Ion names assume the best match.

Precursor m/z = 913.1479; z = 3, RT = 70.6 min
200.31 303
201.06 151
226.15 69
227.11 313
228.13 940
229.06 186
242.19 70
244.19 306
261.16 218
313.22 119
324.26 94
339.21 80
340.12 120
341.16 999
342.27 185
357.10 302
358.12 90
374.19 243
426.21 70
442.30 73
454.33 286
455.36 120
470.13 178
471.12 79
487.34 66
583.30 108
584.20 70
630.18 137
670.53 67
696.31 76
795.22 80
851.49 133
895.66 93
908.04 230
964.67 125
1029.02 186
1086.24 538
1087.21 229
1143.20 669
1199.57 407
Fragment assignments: 261.16 (y2 +NK) | 374.19 (y3 +L) | 487.34 (y4 +I) | 244.19 (y4 2+) | 851.49 (y13 2+) | 908.04 (y14 2+ +L) | 964.67 (y15 2+ +I) | 1086.24 (y17 2+ +DQ) | 1199.57 (y19 2+ +LI) | 228.13 (b2 +NI) | 341.16 (b3 +L) | 454.33 (b4 +L) | 324.26 (b3-NH3) | 313.22 (a3) | 426.21 (a4) | 455.36 (b4 13C)
Proposed sequence: NILLIDQILNTEDC(+57.02)FREYILNK
Match confidence: good
Calculated mass: 2736.4157 Da; Share of listed intensity explained: 56%; Bond coverage: 10 of 21; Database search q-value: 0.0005; Source protein: Uncharacterized protein YobJ (yobJ, O34774); Residues: 92-113; Residues the ladder does not order: N1-I2, D6-Q7, N10-Y18, N21-K22

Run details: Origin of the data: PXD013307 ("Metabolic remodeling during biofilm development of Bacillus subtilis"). Organism of origin: Bacillus subtilis subsp. subtilis NCIB 3610 = ATCC 6051 = DSM 10. Sample details: strain: NCIB 3610; material: pellicle biofilm cells; time: 28 h. Peptides were generated by digestion with trypsin. Fragmentation technique: HCD. Fragment tolerance: 0.5 m/z.